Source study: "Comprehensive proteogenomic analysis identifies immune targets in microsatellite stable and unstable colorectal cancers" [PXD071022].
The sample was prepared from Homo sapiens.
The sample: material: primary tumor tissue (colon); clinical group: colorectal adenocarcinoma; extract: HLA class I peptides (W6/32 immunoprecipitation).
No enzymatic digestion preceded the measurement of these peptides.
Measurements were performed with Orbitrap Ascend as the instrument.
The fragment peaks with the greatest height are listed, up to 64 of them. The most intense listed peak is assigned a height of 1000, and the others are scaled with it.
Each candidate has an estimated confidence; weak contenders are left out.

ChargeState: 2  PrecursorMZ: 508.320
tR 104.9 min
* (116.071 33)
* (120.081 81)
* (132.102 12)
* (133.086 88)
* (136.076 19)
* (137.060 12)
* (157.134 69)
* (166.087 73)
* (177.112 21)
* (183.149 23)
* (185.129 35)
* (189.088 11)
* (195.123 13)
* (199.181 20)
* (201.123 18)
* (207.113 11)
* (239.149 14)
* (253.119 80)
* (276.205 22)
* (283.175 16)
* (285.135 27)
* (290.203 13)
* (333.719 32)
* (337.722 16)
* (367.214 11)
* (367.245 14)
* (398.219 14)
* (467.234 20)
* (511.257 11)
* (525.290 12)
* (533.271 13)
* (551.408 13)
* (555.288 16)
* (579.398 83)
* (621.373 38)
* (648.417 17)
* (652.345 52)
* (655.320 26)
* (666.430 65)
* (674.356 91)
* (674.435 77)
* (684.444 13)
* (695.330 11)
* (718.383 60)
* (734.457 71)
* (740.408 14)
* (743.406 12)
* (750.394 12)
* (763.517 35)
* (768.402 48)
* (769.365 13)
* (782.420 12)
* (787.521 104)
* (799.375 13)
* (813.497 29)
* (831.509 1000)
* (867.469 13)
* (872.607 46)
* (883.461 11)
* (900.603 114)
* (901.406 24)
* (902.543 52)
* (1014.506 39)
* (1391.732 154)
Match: IAPLRVLSF
Posterior probability: 0.99
Modified residues: none
Formula: C49H82N12O11
Calculated monoisotopic mass: 1014.6226 Da
Explained intensity: 54%
Backbone bonds with an ion: 6 of 8
Protein match: DNA polymerase delta catalytic subunit (POLD1, P28340)
Organism: Homo sapiens
Annotated peaks: y7 (831.509); int(PLRVL) (579.398); imm(F) (120.081); y2 (253.119); y1 (166.087); y6 (734.457); a2 (157.134); int(PLRVLS) (666.430); y8 (902.543); y5 (621.373); b2 (185.129); b7 (763.517); y7-H2O (813.497); int(LS) (201.123); int(PLR) (367.245)